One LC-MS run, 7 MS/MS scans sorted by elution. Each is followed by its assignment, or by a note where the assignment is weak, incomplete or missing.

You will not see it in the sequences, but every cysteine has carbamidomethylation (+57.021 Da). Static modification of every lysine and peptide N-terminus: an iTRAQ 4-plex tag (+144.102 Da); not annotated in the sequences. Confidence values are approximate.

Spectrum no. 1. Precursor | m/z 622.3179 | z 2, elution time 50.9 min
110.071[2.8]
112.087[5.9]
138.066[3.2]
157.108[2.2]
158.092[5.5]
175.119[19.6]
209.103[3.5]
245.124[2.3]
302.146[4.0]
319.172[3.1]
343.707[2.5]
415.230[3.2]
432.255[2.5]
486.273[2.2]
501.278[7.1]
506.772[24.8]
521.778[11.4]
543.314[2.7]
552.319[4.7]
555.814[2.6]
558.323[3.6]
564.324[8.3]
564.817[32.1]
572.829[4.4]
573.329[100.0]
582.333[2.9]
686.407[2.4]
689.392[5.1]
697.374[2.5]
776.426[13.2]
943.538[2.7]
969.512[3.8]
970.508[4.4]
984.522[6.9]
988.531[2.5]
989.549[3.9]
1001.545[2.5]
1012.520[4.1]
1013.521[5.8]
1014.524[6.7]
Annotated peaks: y1 +R = 175.119 | y3 +GS = 319.172 | y4 +I = 432.255 | y7 +GSI = 689.392 | y8 +S = 776.426 | y1-H2O = 157.108 | y1-NH3 = 158.092 | y2-NH3 = 245.124 | y3-NH3 = 302.146 | y4-NH3 = 415.230 | b9-H3PO4²⁺ = 486.273 | precursor-H3PO4²⁺ = 573.329 | imm R-NH3 = 112.087
Rank 1: S[Phospho]RSGSIIGSR (0.95)
Theoretical neutral mass: 1242.6203 Da | Bonds covered: 5 of 9 | Organism: Mus musculus | Precursor neutral mass: 1242.621 Da

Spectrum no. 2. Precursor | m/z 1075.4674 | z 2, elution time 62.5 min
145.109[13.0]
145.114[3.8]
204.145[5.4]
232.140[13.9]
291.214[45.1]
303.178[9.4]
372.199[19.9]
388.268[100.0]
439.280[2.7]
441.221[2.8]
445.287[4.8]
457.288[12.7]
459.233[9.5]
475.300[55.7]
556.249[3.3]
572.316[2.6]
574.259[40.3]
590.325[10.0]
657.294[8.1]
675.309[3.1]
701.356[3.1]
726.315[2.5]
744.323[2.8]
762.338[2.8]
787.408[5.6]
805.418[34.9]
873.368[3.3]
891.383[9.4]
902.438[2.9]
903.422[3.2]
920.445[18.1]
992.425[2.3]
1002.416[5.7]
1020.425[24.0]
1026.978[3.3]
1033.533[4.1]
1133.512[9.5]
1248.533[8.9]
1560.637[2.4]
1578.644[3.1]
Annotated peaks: y1 +K = 291.214 | y2 +P = 388.268 | y3 +S = 475.300 | y4 +D = 590.325 | y6 +SQ = 805.418 | b1 +S = 232.140 | b2 +A = 303.178 | y3-H2O = 457.288 | y4-H2O = 572.316 | y5-NH3 = 701.356 | y6-H2O = 787.408 | y7-NH3 = 902.438 | b3-H3PO4 = 372.199 | b4-H3PO4 = 459.233 | b5-H3PO4 = 574.259 | b6-H3PO4 = 675.309 | b7-H3PO4 = 762.338 | b8-H3PO4 = 891.383 | b9-H3PO4 = 1020.425 | b10-H3PO4 = 1133.512 | a1 = 204.145 | intact tag = 145.109
Rank 1: SAS[Phospho]SDTSEELNSQDSPK (0.75); or SASS[Phospho]DTSEELNSQDSPK (0.20)
Too few site-determining ions to place the modification firmly.
Organism: Mus musculus | Precursor neutral mass: 2148.920 Da

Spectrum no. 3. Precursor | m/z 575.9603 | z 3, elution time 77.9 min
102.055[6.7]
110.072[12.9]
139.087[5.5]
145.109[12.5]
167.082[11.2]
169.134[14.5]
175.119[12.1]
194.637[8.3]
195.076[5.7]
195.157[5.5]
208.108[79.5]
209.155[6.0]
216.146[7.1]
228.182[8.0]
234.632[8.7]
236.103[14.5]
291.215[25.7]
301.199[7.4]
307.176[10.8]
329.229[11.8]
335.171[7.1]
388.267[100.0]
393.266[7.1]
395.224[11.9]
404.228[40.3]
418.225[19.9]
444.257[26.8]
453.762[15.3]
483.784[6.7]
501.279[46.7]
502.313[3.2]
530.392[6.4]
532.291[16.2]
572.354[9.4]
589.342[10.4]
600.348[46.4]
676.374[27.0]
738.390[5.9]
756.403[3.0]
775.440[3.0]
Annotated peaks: y1 +K = 291.215 | y2 +P = 388.267 | y2²⁺ = 194.637 | b1²⁺ +K = 209.155 | b2 +I = 530.392 | imm E = 102.055 | intact tag = 145.109
Rank 1: KIIETMS[Phospho]S[Phospho]PK (0.45); or KIIET[Phospho]MSS[Phospho]PK (0.35); or KIIET[Phospho]MS[Phospho]SPK (0.05)
Too few site-determining ions to place the modification firmly.
Organism: Mus musculus | Precursor neutral mass: 1724.859 Da

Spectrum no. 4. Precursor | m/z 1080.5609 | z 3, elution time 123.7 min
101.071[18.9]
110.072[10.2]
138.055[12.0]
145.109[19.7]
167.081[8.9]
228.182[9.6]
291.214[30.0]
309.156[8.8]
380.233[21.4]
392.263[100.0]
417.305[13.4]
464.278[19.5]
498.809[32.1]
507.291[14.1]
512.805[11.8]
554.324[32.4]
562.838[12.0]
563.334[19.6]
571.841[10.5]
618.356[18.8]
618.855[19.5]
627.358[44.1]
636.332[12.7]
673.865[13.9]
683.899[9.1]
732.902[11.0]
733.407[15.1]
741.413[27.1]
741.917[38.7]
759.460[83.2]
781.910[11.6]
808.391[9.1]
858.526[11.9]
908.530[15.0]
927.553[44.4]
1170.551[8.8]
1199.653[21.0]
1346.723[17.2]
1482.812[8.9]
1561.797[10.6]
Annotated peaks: y1 +K = 291.214 | y2 +T = 392.263 | y3 +D = 507.291 | y4 +E = 636.332 | y5 +K = 908.530 | y8 +GSF = 1199.653 | y9 +F = 1346.723 | y9²⁺ = 673.865 | y11 +SQ = 1561.797 | b1 +K = 417.305 | b5 = 759.460 | b5²⁺ = 380.233 | b6 +V = 858.526 | b7-H3PO4 = 927.553 | b7-H3PO4²⁺ = 464.278 | b8-H3PO4²⁺ = 512.805 | b9-H3PO4²⁺ = 563.334 | b10-H3PO4²⁺ = 627.358 | b11-H3PO4²⁺ = 683.899 | b12-H3PO4²⁺ = 741.413 | imm Q = 101.071 | intact tag = 145.109 | b12-H3PO4²⁺ 13C = 741.917
Rank 1: KLGGDVS[Phospho]PTQIDVSQFGSFKEDTK (0.99)
Theoretical neutral mass: 3238.6610 Da | Bonds covered: 11 of 23 | Organism: Mus musculus | Precursor neutral mass: 3238.661 Da

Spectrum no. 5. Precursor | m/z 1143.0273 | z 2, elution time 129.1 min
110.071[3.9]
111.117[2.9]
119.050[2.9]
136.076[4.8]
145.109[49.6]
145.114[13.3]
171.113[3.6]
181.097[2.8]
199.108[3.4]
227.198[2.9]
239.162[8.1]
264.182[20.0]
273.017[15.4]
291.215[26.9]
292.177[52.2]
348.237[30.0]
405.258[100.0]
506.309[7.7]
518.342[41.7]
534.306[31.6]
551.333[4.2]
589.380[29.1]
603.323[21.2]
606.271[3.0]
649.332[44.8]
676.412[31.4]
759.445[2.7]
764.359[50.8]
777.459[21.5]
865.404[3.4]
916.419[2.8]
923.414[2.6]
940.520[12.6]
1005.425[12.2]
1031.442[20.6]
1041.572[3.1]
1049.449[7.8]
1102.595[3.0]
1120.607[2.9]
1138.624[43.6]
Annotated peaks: y1 +K = 291.215 | y2 +G = 348.237 | y4 +LG = 518.342 | y5 +A = 589.380 | y6 +S = 676.412 | y7 +T = 777.459 | y8 +Y = 940.520 | y9 +T = 1041.572 | y10 +P = 1138.624 | b1 +F = 292.177 | b2 +L = 405.258 | b3 +E = 534.306 | b4 +D = 649.332 | b5 +D = 764.359 | b6 +T = 865.404 | y7-H2O = 759.445 | y10-H2O = 1120.607 | b8-H3PO4 = 1049.449 | a1 = 264.182 | a3 = 506.309 | int LG = 171.113 | int PT-H2O = 181.097 | int PT = 199.108 | imm Y = 136.076 | intact tag = 145.109
Rank 1: FLEDDTS[Phospho]DPTYTSALGGK (0.95)
Theoretical neutral mass: 2284.0392 Da | Bonds covered: 15 of 17 | Organism: Mus musculus | Precursor neutral mass: 2284.040 Da

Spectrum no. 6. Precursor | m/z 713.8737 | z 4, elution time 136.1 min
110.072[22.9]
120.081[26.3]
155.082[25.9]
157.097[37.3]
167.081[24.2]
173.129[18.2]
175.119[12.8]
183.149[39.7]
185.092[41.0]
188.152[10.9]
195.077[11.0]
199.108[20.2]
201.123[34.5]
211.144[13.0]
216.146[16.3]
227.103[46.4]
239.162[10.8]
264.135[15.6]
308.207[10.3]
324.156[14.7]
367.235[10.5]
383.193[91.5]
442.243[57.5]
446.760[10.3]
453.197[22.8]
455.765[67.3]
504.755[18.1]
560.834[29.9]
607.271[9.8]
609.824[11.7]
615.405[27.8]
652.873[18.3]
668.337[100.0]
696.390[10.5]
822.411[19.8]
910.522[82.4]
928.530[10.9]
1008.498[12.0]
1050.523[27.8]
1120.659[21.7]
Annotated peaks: y1 +R = 175.119 | y4 +PKA = 615.405 | y4²⁺ = 308.207 | y7 +PES[Phospho] = 1008.498 | y7²⁺ = 504.755 | y9²⁺ +PL = 609.824 | b1 +A = 216.146 | b3 +PE = 442.243 | b5 +PE = 668.337 | b7 +PG = 822.411 | b9 +LD = 1050.523 | y5-NH3²⁺ = 383.193 | y7-H3PO4 = 910.522 | y7-H3PO4²⁺ = 455.765 | y9-H3PO4 = 1120.659 | y9-H3PO4²⁺ = 560.834 | y11-H3PO4²⁺ = 652.873 | y12-H3PO4²⁺ = 696.390 | a1 = 188.152 | int PG = 155.082 | int SP-CO = 157.097 | int SP-H2O = 167.081 | int LS-CO = 173.129 | int PL-CO = 183.149 | int SP = 185.092 | int PE-CO = 199.108 | int LS = 201.123 | int PL = 211.144 | int PE = 227.103 | int PEP = 324.156 | int PEPE = 453.197 | int PEPEPG = 607.271
Rank 1: APEPEPGLDLSLSPSPLPES[Phospho]PKAR (0.90)
Theoretical neutral mass: 2851.4612 Da | Bonds covered: 9 of 23 | Organism: Mus musculus | Precursor neutral mass: 2851.466 Da

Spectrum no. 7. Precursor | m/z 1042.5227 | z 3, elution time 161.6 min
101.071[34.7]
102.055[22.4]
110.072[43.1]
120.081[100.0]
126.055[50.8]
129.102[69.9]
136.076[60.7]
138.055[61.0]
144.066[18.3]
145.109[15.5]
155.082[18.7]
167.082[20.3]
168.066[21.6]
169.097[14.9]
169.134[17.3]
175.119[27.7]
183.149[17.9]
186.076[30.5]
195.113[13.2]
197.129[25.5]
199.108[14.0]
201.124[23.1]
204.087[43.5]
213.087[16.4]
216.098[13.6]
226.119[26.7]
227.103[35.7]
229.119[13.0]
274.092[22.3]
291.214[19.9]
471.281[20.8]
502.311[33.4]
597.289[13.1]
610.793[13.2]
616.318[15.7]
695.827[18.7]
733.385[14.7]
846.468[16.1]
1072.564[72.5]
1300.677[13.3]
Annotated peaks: y1 +R = 175.119 | y7 = 733.385 | y8 +I = 846.468 | y10 +PE = 1072.564 | y12 +DI = 1300.677 | b3-H3PO4 = 471.281 | b10-H2O²⁺ = 610.793 | imm Q = 101.071 | imm E = 102.055 | intact tag = 145.109
Rank 1: TRS[Phospho]PDVISSASTALSQDIPEIASEALSR (0.35); or TRSPDVIS[Phospho]SASTALSQDIPEIASEALSR (0.05); or TRSPDVISSASTALS[Phospho]QDIPEIASEALSR (0.05)
Too few site-determining ions to place the modification firmly.
Precursor neutral mass: 3124.546 Da

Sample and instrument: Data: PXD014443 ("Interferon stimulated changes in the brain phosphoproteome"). The sample derives from Mus musculus. Sample conditions: material: primary astrocytes; extract: singly phosphorylated peptides; fraction: 2. Digestion was done with trypsin. Mass spectrometer used: Q Exactive.